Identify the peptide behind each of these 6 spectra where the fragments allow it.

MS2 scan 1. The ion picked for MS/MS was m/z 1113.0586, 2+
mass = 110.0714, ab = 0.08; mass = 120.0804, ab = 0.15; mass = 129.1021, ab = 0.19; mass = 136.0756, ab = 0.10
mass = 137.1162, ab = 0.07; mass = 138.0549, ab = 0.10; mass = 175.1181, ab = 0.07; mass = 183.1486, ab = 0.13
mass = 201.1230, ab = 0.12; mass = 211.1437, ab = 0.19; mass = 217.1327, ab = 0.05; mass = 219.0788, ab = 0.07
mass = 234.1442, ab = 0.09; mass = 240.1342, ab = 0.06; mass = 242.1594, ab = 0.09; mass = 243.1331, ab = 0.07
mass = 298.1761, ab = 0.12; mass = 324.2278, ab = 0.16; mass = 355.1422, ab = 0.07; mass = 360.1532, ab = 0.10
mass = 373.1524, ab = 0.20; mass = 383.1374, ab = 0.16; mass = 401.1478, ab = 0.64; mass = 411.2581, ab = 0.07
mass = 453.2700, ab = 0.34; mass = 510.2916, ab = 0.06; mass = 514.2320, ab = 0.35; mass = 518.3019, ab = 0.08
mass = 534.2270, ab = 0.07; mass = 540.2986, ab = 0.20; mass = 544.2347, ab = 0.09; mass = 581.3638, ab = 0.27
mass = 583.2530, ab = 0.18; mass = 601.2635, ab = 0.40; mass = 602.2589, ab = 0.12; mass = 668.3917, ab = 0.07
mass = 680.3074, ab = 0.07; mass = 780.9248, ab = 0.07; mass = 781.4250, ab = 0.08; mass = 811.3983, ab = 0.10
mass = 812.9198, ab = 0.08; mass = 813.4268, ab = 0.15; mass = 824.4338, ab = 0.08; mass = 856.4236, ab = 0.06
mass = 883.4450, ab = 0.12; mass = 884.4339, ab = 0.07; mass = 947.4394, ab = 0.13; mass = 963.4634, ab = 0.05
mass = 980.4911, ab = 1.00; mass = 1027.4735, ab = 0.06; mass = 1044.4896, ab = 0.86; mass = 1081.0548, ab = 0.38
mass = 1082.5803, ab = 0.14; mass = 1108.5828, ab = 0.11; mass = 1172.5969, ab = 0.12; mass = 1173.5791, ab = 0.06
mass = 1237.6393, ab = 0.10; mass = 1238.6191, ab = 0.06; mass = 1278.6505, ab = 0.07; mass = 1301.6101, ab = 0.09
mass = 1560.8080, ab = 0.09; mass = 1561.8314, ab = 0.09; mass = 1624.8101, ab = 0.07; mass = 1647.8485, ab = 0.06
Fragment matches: y1 +R (175.1181), y8 (947.4394), y9 +P (1044.4896), y14++ (812.9198), b4 (401.1478), b5 +L (514.2320), b6 +S (601.2635), b8 +PL (811.3983), y8-CH4SO (883.4450), y9-CH4SO (980.4911), y9-NH3 (1027.4735), y10-CH4SO (1108.5828), y14-CH4SO++ (780.9248), b4-H2O (383.1374), b6-H2O (583.2530), b7-H2O (680.3074), a4 (373.1524), p-CH4SO++ (1081.0548), int(LSP) (298.1761), int(PLL) (324.2278), int(LLSP) (411.2581), int(PLLE) (453.2700), int(PLLEK) (581.3638), y14-CH4SO++ M+1 (781.4250), y14++ M+1 (813.4268)
Proposed sequence: C(+39.99)GSLLSPLLEKPPPSWSAM(+15.99)R (30%) / C(+39.99)GSLLSPLLEKPPPSW(+15.99)SAMR (5%) / another sequence or form (65%)
Measured neutral mass: 2224.103 Da

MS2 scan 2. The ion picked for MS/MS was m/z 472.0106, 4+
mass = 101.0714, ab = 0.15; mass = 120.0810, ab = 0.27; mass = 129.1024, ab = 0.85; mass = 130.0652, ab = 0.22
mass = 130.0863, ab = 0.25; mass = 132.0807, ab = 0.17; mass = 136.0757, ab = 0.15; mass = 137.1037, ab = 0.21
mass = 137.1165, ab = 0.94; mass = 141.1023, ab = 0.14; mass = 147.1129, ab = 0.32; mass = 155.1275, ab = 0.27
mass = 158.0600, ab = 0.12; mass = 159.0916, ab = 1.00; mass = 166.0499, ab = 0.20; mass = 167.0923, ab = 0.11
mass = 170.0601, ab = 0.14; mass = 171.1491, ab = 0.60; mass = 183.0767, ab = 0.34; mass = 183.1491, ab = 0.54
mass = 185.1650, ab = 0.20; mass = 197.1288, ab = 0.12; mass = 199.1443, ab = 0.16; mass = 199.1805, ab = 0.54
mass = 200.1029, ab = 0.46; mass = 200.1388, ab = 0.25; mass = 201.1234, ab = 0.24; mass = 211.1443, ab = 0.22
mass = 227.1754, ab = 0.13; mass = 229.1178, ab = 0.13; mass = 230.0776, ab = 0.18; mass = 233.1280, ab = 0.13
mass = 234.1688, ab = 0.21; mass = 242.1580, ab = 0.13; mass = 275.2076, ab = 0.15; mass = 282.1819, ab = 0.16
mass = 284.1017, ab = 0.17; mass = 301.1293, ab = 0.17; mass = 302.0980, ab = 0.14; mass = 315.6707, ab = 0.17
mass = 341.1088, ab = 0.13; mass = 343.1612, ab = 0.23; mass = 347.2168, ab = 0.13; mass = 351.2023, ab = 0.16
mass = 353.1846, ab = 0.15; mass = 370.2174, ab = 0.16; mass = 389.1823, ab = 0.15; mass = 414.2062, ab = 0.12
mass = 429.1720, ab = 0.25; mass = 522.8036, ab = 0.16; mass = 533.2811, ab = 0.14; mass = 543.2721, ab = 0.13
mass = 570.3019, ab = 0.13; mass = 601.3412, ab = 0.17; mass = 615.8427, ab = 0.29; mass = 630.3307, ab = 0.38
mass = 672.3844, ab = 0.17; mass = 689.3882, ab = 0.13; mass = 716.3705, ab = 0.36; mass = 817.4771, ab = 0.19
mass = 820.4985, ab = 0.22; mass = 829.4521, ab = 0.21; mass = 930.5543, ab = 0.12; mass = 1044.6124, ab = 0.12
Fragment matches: y1 +K (147.1129), y2 +K (275.2076), y5 +D(+57.02)EL (689.3882), y6 +K (817.4771), y7 +I (930.5543), y8 +N (1044.6124), y8++ (522.8036), y9++ +W (615.8427), y10++ +I (672.3844), b2 +AQ (200.1029), b4 +ND (429.1720), y1-H2O (129.1024), y1-NH3 (130.0863), b2-NH3 (183.0767), int(NDL) (343.1612), imm(Q) (101.0714), imm(W) (159.0916)
Proposed sequence: AQNDLIWNIKD(+57.02)ELKK (35%) / AQNDLIWNIKDE(+57.02)LKK (35%) / another sequence or form (30%)
Measured neutral mass: 1884.013 Da

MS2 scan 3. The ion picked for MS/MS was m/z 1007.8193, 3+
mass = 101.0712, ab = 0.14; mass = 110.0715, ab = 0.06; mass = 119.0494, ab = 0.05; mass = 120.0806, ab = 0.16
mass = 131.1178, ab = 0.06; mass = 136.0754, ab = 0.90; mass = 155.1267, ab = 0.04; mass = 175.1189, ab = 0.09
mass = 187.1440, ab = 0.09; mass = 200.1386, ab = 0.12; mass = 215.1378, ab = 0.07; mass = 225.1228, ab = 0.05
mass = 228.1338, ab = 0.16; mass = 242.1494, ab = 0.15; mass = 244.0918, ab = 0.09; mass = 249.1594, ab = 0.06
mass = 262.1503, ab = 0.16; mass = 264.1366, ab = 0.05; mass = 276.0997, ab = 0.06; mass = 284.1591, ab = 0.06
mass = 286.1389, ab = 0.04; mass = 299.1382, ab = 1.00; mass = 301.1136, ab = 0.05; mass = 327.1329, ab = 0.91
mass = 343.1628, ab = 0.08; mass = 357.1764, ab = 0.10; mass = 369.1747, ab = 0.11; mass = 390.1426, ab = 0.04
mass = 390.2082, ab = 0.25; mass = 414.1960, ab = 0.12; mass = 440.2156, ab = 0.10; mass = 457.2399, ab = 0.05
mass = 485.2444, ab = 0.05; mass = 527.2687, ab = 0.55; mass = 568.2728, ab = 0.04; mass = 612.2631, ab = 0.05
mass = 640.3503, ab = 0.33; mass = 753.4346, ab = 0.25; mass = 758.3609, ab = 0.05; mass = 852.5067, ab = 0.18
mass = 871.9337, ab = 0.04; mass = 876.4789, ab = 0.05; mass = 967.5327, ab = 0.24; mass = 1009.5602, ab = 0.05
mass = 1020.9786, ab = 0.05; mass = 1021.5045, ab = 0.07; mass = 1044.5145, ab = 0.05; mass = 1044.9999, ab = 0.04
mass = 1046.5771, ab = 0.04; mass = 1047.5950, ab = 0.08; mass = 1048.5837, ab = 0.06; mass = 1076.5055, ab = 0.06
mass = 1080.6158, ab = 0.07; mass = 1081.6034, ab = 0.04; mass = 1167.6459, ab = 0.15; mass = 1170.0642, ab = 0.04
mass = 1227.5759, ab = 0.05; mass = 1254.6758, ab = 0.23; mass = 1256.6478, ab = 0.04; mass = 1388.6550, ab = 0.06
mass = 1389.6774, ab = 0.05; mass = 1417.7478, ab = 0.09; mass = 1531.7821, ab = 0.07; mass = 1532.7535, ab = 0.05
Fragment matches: y1 +R (175.1189), y2 +S (262.1503), y3 +Q (390.2082), y4 +H (527.2687), y4++ (264.1366), y5 +L (640.3503), y6 +L (753.4346), y7 +V (852.5067), y8 +D (967.5327), y9 +I (1080.6158), y10 +S (1167.6459), y11 +S (1254.6758), y12 +Y (1417.7478), y13 +N (1531.7821), y17++ (1020.9786), y20++ +GIQ (1170.0642), y21++ +N(+0.98) (1227.5759), b2 +YY (327.1329), b3 +I (440.2156), b4 +Q (568.2728), y18-NH3++ (1076.5055), a2 (299.1382), int(IQ) (242.1494), int(QN(+0.98)) (244.0918), int(M(+15.99)Q) (276.0997), int(N(+0.98)GI) (286.1389), int(QN(+0.98)G) (301.1136), int(IQN(+0.98)) (357.1764), int(M(+15.99)QN) (390.1426), int(IQN(+0.98)G) (414.1960), imm(Q) (101.0712), imm(H) (110.0715), imm(F) (120.0806), imm(Y) (136.0754)
Proposed sequence: YYIQN(+0.98)GIQSFM(+15.99)QNYSSIDVLLHQSR (98%)
PTMs: deamidation on N5 and oxidation on M11
Bond coverage: 18 of 24
Measured neutral mass: 3020.436 Da
Order not fixed by the main ion series: G6-Q8, S9-Q12

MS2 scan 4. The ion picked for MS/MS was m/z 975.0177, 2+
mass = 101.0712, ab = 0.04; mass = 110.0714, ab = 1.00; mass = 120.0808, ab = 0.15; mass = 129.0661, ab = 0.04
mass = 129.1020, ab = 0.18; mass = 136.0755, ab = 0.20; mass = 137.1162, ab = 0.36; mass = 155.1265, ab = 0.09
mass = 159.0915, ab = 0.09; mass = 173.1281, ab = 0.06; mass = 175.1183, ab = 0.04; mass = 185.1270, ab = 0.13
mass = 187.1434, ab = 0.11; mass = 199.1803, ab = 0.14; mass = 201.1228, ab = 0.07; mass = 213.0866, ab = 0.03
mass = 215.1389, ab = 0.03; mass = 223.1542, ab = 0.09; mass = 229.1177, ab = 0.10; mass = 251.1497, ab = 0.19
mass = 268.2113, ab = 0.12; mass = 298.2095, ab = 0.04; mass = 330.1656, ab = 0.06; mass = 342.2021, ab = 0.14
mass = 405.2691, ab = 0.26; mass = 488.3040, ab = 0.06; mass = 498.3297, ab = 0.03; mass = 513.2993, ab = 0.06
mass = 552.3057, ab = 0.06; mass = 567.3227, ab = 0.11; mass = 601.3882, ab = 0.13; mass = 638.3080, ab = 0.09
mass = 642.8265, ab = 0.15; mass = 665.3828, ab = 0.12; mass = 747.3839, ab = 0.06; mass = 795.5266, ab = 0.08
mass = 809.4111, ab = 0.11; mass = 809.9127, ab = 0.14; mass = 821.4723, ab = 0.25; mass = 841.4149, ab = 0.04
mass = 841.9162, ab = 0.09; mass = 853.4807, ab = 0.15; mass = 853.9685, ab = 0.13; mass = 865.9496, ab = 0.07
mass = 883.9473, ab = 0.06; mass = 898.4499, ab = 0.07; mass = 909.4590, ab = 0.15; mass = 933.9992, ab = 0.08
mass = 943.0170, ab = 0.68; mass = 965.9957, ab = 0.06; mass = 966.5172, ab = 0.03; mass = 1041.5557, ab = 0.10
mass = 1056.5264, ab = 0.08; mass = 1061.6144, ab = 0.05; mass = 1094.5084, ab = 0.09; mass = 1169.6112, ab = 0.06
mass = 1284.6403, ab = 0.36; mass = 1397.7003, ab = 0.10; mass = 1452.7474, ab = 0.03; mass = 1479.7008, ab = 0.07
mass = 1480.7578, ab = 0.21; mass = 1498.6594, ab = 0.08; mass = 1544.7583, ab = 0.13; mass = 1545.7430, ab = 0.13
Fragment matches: y1 +K(+8.01) (155.1265), y2 +L (268.2113), y3 +H (405.2691), y4 +M(+15.99) (552.3057), y5 +L (665.3828), y14++ (853.4807), b2 +AG (129.0661), b6 (638.3080), b9 +TGI (909.4590), b10 +F (1056.5264), b11 +L (1169.6112), b12 +D (1284.6403), b12++ (642.8265), b14 +LM(+15.99) (1544.7583), b15++ +H (841.4149), y1-H2O (137.1162), y4-CH4SO (488.3040), y5-CH4SO (601.3882), y14-CH4SO++ (821.4723), b14-CH4SO (1480.7578), a2 (101.0712), p-CH4SO++ (943.0170), p-H2O++ (965.9957), p-NH3++ (966.5172), int(LDL) (342.2021), imm(H) (110.0714), imm(F) (120.0808)
Proposed sequence: AGDLR(+10.01)DTGIFLDLM(+15.99)HLK(+8.01) (99%)
PTMs: a heavy SILAC label on R5, oxidation on M14 and a heavy SILAC label on K17
Bond coverage: 11 of 16
Measured neutral mass: 1948.021 Da
Order not fixed by the main ion series: A1-G2, L4-D6, T7-I9

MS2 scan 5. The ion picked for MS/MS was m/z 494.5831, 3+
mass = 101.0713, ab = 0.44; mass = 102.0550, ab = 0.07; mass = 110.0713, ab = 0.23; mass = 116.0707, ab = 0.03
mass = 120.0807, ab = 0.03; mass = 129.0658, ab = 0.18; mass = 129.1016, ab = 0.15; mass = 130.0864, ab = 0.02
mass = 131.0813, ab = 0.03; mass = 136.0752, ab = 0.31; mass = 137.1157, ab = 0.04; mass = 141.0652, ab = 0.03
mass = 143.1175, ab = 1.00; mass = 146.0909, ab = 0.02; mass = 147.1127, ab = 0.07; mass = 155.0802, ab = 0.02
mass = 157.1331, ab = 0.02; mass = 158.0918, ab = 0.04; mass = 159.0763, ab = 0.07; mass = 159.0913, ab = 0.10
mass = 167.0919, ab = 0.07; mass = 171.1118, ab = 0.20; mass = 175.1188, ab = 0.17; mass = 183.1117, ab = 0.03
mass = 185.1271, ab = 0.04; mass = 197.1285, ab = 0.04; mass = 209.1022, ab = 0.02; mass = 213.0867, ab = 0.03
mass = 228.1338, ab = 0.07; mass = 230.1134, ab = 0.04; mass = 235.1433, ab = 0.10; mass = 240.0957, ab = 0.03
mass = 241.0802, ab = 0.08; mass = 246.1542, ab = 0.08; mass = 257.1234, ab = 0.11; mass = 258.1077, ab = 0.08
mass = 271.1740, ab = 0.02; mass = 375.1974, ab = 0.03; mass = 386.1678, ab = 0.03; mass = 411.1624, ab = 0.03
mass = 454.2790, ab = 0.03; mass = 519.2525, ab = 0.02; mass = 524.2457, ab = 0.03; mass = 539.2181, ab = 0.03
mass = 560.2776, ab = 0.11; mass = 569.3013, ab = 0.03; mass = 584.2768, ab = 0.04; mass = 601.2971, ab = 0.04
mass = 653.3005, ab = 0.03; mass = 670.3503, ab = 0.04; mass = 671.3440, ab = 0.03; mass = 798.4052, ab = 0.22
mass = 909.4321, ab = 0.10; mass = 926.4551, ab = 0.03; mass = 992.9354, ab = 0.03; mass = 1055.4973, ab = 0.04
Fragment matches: y1 +K (147.1127), y3 +H(+57.02)I (454.2790), y4 +D (569.3013), y5 +T (670.3503), y7 +GA (798.4052), y8 +Q (926.4551), y9 +E (1055.4973), b2 +GL (171.1118), b3 +G (228.1338), y1-H2O (129.1016), y1-NH3 (130.0864), y8-NH3 (909.4321), y9-H2O++ (519.2525), a2 (143.1175), int(GA) (129.0658), int(GAT) (230.1134), int(QE-H2O) (240.0957), int(GAQ) (257.1234), int(QE) (258.1077), int(QEQ) (386.1678), int(TDH(+57.02)) (411.1624), int(TDH(+57.02)I) (524.2457), imm(Q) (101.0713), imm(E) (102.0550), imm(H) (110.0713)
Proposed sequence: GLGAQEQGATDH(+57.02)IK (65%) / GLGAQEQGATD(+57.02)HIK (5%) / another sequence or form (30%)
Measured neutral mass: 1480.727 Da

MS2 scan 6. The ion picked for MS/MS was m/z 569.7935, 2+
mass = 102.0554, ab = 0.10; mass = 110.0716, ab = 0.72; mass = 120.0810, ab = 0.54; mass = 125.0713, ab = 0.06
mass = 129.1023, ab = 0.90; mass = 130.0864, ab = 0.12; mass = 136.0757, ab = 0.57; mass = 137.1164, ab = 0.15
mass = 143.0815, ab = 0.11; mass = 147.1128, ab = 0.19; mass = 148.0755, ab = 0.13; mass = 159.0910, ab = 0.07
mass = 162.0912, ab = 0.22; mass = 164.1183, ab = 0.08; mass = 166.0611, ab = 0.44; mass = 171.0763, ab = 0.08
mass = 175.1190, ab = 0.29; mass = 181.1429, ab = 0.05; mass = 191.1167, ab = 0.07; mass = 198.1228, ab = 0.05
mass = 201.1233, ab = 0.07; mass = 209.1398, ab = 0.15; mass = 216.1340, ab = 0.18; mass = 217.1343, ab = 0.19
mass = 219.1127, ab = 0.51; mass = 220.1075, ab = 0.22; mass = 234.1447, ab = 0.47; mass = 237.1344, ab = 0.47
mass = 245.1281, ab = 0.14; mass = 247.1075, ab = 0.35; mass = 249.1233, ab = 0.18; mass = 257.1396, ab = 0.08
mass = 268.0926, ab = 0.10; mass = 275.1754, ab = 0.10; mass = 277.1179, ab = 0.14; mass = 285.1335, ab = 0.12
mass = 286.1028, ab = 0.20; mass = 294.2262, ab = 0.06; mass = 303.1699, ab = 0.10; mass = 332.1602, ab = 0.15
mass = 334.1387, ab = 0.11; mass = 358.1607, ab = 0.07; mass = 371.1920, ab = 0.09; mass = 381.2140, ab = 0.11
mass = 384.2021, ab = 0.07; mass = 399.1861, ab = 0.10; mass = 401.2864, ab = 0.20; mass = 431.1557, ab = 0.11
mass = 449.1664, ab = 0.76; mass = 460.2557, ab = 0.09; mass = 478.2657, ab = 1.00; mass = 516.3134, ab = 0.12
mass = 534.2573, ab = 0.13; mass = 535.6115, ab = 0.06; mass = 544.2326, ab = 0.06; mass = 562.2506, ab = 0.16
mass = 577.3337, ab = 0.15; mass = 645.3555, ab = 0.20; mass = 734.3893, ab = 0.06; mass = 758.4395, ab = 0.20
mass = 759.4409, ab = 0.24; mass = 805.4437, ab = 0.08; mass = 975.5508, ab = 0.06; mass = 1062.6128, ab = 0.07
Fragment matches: y1 +K (147.1128), y2 +S (234.1447), y3 +F (381.2140), y4 +P (478.2657), y5 +V (577.3337), y7 +DI (805.4437), b2 +(+26.02)-YG (247.1075), b3 +S (334.1387), b4 +D (449.1664), b5 +I (562.2506), y1-H2O (129.1023), y1-NH3 (130.0864), y2-H2O (216.1340), y4-H2O (460.2557), b4-H2O (431.1557), a1 (162.0912), a2 (219.1127), a5 (534.2573), int(PF-CO) (217.1343), int(PF) (245.1281), int(PFS) (332.1602), imm(F) (120.0810), imm(Y) (136.0757)
Proposed sequence: (+26.02)-YGSDIVPFSK (90%)
PTMs: an acetaldehyde adduct on the N-terminus
Bond coverage: 8 of 9
Measured neutral mass: 1137.572 Da
Order not fixed by the main ion series: Y1-G2

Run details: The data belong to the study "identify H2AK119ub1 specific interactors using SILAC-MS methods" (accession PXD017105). The sample was sourced from Homo sapiens. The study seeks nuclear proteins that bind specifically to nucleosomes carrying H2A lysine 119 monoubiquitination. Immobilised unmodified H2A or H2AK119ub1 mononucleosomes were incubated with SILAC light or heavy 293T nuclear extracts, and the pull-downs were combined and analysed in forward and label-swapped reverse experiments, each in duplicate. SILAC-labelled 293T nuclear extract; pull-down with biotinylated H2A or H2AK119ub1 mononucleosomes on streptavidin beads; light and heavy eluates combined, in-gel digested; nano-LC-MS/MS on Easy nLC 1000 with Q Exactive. The sample: strain: HEK293T; material: nuclear extract pull-down; extract: mononucleosome pull-down, in-gel digest; bait: H2AK119ub1 mononucleosome and unmodified H2A mononucleosome mixed. The protease used was trypsin. Acquisition details: instrument Q Exactive, fragmentation HCD.